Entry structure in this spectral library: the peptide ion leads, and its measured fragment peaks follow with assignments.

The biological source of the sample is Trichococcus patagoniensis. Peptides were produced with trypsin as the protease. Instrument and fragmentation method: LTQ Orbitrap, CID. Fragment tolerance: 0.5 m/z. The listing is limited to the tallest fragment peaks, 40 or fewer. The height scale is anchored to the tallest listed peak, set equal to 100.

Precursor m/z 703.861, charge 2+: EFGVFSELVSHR
• {258.91, 3} b2-H2O
• {315.75, 4}
• {386.94, 5}
• {399.06, 29} y3
• {400.39, 2}
• {414.18, 3} y7++
• {415.11, 5} b4-H2O
• {487.88, 5} y8++
• {498.21, 6} y4
• {565.87, 14} y10++
• {572.63, 3}
• {611.29, 8} y5
• {633.01, 3}
• {639.22, 6}
• {649.09, 4}
• {685.68, 16}
• {686.69, 7}
• {691.17, 3}
• {694.48, 30}
• {695.09, 100} p-H2O++
• {697.02, 4}
• {740.05, 5}
• {759.65, 7}
• {796.29, 4} b7
• {827.33, 20} y7
• {828.30, 3} y7 M+1
• {830.39, 3}
• {840.82, 11}
• {876.36, 4}
• {890.89, 4}
• {909.01, 6}
• {911.94, 2}
• {945.24, 3}
• {974.39, 41} y8
• {975.00, 6}
• {975.64, 5}
• {990.12, 8}
• {1007.89, 6}
• {1214.24, 4}
• {1232.31, 4}
Assignment confidence: 99%